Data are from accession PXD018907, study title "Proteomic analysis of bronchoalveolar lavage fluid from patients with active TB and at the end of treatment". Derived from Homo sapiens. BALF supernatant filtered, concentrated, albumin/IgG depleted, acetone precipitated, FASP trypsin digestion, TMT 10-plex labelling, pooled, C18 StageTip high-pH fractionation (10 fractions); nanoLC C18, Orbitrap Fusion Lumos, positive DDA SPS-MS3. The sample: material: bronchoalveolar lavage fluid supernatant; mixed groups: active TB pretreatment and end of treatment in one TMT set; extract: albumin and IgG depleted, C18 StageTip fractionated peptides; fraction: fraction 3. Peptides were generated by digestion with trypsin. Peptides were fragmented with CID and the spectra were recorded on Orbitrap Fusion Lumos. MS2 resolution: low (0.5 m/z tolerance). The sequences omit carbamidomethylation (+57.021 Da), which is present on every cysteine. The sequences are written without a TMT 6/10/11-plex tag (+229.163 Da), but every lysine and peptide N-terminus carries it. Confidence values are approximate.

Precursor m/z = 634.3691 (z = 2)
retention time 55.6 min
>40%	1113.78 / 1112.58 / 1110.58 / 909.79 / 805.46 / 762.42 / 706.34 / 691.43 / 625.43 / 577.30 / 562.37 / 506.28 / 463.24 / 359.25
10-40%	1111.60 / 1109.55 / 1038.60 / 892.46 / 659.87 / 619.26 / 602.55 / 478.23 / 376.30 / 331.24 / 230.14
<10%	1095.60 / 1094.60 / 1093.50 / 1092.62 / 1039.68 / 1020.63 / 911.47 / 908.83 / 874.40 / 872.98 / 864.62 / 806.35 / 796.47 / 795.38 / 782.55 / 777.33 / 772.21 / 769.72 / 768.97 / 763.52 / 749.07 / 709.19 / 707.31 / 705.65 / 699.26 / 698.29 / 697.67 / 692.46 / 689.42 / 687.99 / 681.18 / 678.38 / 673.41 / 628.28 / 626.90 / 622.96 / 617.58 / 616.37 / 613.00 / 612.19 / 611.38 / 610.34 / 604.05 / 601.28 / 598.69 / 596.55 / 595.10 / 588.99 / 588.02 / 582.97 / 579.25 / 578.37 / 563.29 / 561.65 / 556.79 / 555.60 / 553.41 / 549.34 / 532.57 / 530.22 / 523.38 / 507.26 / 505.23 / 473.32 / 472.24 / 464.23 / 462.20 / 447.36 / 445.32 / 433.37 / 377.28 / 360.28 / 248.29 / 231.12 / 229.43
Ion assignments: 331.24 a1, 359.25 b1, 360.28 b1 isotope, 376.30 y1, 377.28 y1 isotope, 445.32 y2-H2O, 463.24 y2, 464.23 y2 isotope, 478.23 a2, 506.28 b2, 507.26 b2 isotope, 549.34 a3, 562.37 y3, 563.29 y3 isotope, 577.30 b3, 578.37 b3 isotope, 625.43 parent-H2O 2+, 673.41 y4-H2O, 678.38 a4, 691.43 y4, 692.46 y4 isotope, 706.34 b4, 707.31 b4 isotope, 762.42 y5, 763.52 y5 isotope, 805.46 b5, 806.35 b5 isotope, 874.40 b6-H2O, 892.46 b6
Suggested sequence: EFAEVSK
Estimated confidence: 99%
Mods: only the fixed ones
Precursor mass error: +0.9 ppm
Cleavages seen: 6 of 6
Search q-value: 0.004
From protein: Albumin (ALB, P02768)
Species: Homo sapiens